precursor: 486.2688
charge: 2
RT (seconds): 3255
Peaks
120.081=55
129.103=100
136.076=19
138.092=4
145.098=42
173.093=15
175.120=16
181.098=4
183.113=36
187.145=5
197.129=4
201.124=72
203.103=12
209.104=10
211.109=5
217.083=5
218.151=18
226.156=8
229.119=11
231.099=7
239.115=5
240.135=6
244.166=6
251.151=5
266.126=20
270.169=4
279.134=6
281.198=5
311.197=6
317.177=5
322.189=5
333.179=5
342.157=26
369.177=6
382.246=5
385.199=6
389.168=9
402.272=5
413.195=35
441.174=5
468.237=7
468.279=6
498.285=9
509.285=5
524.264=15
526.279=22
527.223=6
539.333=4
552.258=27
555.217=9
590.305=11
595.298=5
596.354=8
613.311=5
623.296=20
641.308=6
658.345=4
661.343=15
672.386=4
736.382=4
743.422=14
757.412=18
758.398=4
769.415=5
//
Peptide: EVFGHAIKA
Match confidence: firm
Next best: n/a
Elemental formula: C45H70N12O12; Monoisotopic mass: 970.5236 Da; Share of listed intensity explained: 40%; Bond coverage: 6 of 8; Protein match: Arginine--tRNA ligase, cytoplasmic (RARS1, P54136); Residues: 82-90; Observed mass: 970.523 Da; Order not shown by the fragments: E1-V2, K8-A9
Assignments:
- 218.151: y2+
- 402.272: y4+
- 539.333: y5+
- 270.169: y5++
- 596.354: y6+
- 743.422: y7+
- 229.119: b2+
- 641.308: b6+
- 211.109: b2-H2O+
- 552.258: b5-H2O+
- 623.296: b6-H2O+
- 736.382: b7-H2O+
- 201.124: a2+
- 613.311: a6+
- 266.126: GHA internal
- 322.189: HAI internal
- 342.157: FGH internal
- 413.195: FGHA internal
- 120.081: immonium F

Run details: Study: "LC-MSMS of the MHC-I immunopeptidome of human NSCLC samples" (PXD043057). Species: Homo sapiens. The sample: material: lung tumor tissue; clinical group: non-small cell lung carcinoma; extract: MHC class I immunoprecipitation (W6/32), eluted peptides. The peptides under study were measured in the absence of a protease digestion step. Instrument = orbitrap.